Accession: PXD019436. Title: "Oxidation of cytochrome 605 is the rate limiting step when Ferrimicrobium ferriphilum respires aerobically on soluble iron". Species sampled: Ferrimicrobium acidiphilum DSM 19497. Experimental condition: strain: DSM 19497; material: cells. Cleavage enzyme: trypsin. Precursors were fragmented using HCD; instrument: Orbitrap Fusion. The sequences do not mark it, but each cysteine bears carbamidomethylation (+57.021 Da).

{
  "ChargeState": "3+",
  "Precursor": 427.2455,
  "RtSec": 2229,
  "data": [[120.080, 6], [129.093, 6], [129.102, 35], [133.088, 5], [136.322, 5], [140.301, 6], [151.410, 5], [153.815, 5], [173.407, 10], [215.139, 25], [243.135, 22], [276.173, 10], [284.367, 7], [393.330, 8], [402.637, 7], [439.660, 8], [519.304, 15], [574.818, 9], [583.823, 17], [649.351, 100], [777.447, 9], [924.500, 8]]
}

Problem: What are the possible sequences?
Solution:
1. LELFKPFVMR: 99%

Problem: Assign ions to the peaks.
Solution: y5 (649.351), a2 (215.139), b2 (243.135), y9(2+) (583.823), y8(2+) (519.304), FK internal (276.173), y9-18(2+) (574.818), y6 (777.447), imm F (120.080)

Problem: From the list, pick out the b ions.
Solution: b2.

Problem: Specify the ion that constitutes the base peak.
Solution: You are looking at y5 at m/z 649.351, which corresponds to the last 5 residues (PFVMR), charge 1+.

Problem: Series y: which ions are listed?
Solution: y5, y6, y8 and y9.

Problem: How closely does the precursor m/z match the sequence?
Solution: The calculated m/z comes out at 427.2459, for an error of -0.9 ppm.